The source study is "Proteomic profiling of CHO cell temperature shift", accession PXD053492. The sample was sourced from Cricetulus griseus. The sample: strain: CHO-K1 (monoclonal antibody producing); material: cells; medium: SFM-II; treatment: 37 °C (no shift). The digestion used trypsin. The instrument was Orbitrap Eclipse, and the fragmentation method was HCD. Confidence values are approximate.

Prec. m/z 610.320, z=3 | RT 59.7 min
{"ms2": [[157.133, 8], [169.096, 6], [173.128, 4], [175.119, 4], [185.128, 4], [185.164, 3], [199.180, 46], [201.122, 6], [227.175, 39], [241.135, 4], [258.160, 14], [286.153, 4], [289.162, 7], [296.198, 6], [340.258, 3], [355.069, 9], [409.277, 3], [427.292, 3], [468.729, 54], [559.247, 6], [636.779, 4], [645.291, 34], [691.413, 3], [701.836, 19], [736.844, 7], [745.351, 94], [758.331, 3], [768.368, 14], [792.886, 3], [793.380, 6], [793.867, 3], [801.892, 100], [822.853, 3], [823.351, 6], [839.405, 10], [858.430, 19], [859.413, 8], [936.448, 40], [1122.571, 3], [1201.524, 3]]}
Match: ILISLATGNREEGGENR
Assignment confidence: very high, 99%
Formula: C75H129N25O28; Cleavages seen: 8 of 16; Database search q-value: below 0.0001; Protein: Annexin (Anxa6, A0A8C2LS71); Taxon: Cricetulus griseus
Marked peaks:
157.133  int LA-CO
173.128  int IS-CO
175.119  y1
185.128  int LA
199.180  a2
201.122  int IS
227.175  b2
289.162  y2
340.258  b3
409.277  b4-H2O
427.292  b4
559.247  y10^2
636.779  y12-NH3^2
645.291  y12^2
701.836  y13^2
736.844  y14-NH3^2
745.351  y14^2
792.886  y15-H2O^2
793.380  y15-NH3^2
801.892  y15^2
858.430  y16^2
1201.524  y11-NH3